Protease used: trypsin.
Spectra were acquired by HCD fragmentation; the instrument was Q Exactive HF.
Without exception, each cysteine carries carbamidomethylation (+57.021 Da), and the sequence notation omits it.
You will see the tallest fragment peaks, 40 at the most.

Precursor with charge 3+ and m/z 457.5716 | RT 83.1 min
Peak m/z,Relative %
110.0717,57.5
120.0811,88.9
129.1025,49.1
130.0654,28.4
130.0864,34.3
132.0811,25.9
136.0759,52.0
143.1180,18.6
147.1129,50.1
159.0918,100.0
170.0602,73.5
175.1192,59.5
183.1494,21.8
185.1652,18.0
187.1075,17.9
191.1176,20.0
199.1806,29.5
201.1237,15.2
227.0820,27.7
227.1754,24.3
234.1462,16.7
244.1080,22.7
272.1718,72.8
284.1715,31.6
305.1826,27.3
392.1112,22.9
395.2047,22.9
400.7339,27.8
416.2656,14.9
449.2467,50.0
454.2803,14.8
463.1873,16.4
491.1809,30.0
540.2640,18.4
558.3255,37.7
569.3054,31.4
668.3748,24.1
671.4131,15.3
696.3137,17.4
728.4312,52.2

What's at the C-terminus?
Lysine (K)

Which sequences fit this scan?
M(ox)EDVLVVDGLHK
Reliability: secure

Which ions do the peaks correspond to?
147.1129 = y1 +K, 284.1715 = y2 +H, 454.2803 = y4 +GL, 569.3054 = y5 +D, 668.3748 = y6 +V, 392.1112 = b3 +M(ox)ED, 491.1809 = b4 +V, 129.1025 = y1-H2O, 130.0864 = y1-NH3, 540.2640 = b5-CH4SO, 463.1873 = a4, 110.0717 = imm. H

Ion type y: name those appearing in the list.
y1, y2, y4, y5 and y6.

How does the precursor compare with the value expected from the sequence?
theoretical_mz=457.5710; error=+1.3 ppm.

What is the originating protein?
Multicopper oxidase (CELE_F21D5.3, Q19687, Caenorhabditis elegans), residues 103 to 114.